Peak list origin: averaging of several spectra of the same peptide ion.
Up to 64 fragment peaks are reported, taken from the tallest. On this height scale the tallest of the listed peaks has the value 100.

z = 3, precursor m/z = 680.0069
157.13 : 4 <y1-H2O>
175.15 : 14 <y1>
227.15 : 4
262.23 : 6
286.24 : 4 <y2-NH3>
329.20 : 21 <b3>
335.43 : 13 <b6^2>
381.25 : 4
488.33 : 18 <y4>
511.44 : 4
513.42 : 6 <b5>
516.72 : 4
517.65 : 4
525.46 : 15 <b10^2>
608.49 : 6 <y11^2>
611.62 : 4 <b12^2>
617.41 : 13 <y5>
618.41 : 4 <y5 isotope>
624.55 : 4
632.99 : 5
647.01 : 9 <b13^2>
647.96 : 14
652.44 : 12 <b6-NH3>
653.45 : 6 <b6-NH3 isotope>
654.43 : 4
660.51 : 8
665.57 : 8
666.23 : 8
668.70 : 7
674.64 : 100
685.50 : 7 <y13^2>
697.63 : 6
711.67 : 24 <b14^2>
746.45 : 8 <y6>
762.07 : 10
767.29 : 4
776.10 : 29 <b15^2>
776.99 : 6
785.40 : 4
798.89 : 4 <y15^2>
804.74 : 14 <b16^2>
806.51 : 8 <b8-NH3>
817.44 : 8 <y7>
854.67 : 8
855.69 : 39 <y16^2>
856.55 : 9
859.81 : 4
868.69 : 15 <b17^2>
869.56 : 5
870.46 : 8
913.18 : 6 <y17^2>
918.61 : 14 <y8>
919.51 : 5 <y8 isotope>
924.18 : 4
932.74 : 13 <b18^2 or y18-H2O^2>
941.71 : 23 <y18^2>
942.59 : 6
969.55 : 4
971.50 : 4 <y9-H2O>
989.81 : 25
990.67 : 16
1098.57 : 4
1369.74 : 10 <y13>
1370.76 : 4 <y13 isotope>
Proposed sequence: RGDIARPGPEATAEEGQQR [0.99]
Chemical formula: C82H136N30O31; Calculated monoisotopic mass: 2036.9988 Da; Cleavages seen: 16 of 18; Residues the ladder does not order: P7-G8, P9-E10

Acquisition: The biological source of the sample is Zea mays. Precursor fragmentation: HCD. Fragment masses are of low resolution, good to about 0.5 m/z.